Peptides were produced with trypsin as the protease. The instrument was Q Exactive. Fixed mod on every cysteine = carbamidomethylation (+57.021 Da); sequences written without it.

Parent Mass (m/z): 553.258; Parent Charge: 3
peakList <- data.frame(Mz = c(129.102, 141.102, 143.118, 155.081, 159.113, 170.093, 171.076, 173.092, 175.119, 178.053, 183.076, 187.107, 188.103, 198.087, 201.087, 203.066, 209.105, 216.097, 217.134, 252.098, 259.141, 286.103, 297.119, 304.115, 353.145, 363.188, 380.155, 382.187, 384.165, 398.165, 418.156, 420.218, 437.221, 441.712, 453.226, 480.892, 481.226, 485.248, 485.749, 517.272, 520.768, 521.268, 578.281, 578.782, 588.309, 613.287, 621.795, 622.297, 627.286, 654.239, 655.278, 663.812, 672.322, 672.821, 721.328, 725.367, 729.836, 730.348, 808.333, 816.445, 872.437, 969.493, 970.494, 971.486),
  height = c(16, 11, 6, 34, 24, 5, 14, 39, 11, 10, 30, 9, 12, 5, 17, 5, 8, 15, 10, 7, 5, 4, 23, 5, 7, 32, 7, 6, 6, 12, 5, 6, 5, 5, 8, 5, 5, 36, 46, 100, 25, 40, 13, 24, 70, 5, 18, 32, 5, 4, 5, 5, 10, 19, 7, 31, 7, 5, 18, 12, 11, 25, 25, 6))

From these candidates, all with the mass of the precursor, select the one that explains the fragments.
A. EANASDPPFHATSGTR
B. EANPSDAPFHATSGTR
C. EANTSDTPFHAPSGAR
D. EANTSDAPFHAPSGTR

D, peptide EANTSDAPFHAPSGTR.

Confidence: 0.99
Peaks accounted for: 175.119 y1 | 420.218 y4 | 517.272 y5 | 259.141 y5++ | 588.309 y6 | 725.367 y7 | 363.188 y7++ | 872.437 y8 | 969.493 y9 | 485.248 y9++ | 520.768 y10++ | 578.281 y11++ | 621.795 y12++ | 672.322 y13++ | 201.087 b2 | 613.287 y12-NH3++ | 663.812 y13-NH3++ | 183.076 b2-H2O | 297.119 b3-H2O | 398.165 b4-H2O | 173.092 a2 | 188.103 int NT-CO | 198.087 int NT-H2O | 203.066 int SD | 209.105 int HA | 216.097 int NT | 286.103 int TSD-H2O | 304.115 int TSD | 382.187 int PFH | 418.156 int NTSD | 453.226 int APFH | 970.494 y9 M+1